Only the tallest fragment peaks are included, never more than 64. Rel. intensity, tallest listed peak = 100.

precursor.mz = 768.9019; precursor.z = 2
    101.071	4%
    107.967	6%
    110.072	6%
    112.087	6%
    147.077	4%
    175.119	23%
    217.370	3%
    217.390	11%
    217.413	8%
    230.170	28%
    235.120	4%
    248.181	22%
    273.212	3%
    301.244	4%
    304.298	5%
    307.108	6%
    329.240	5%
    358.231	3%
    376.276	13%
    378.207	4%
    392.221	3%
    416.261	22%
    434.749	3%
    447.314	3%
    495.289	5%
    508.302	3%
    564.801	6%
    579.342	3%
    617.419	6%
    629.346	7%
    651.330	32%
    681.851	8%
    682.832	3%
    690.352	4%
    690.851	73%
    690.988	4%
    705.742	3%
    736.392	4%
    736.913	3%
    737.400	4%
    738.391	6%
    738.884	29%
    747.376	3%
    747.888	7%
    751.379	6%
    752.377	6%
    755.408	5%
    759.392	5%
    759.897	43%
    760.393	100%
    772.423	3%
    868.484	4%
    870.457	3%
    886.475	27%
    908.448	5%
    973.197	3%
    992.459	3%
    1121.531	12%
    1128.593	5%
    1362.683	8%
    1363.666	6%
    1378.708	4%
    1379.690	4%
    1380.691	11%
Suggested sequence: (+229.16)-VNADNVGAEALGR and a sodium ion in place of a proton (+21.982 Da), position not fixed by the fragments (0.30); else none of these (0.70)
Peak identities:
760.393 → prec-NH3++
759.897 → prec-H2O++
651.330 → b4+
230.170 → intact tag
886.475 → y9+
175.119 → y1+
416.261 → y4+
1121.531 → b9+
1362.683 → b12+
112.087 → Imm-R-NH3
755.408 → y8-NH3+
329.240 → b1+
301.244 → a1+
378.207 → y8-NH3++
772.423 → y8+

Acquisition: Taxon: Rattus norvegicus. The sample: material: adenohypophysis; multiplexed conditions: negative control and GnRH (gonadorelin) treated. The proteins had been digested by trypsin. Instrument: Q Exactive HF (fragmentation by HCD).